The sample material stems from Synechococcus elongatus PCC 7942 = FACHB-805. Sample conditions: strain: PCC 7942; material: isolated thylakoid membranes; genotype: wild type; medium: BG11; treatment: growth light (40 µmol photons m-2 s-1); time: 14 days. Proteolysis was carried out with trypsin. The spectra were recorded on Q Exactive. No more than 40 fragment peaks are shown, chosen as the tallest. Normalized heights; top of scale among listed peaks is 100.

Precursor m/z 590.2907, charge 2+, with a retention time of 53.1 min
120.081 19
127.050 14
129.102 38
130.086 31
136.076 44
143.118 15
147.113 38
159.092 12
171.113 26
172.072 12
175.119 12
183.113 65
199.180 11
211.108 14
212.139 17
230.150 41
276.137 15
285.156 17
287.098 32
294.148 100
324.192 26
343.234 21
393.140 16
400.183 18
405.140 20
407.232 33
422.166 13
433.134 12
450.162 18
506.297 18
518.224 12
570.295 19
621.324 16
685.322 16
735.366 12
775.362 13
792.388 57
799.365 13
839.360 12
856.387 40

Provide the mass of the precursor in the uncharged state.
The neutral mass is 1178.567 Da, from (m/z − 1.00728) × 2.

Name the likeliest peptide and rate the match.
[Gln->pyro-Glu]-QVLGNDYIM[Oxidation]K
Chance of being right: 99%
Other possibilities: none

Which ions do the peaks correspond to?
[(129.102, "y1-18"), (130.086, "y1-17"), (136.076, "immonium Y"), (143.118, "int LG-28"), (147.113, "y1"), (171.113, "int LG"), (172.072, "int GN"), (183.113, "a2"), (211.108, "b2"), (230.150, "y2-64"), (276.137, "y2-18"), (285.156, "int LGN"), (287.098, "int GND"), (294.148, "y2"), (324.192, "b3"), (343.234, "y3-64"), (393.140, "int NDY"), (400.183, "y6^2"), (407.232, "y3"), (450.162, "int GNDY"), (506.297, "y4-64"), (570.295, "y4"), (621.324, "y5-64"), (685.322, "y5"), (735.366, "y6-64"), (792.388, "y7-64"), (799.365, "y6"), (839.360, "y7-17"), (856.387, "y7")]

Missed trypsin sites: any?
No site was missed.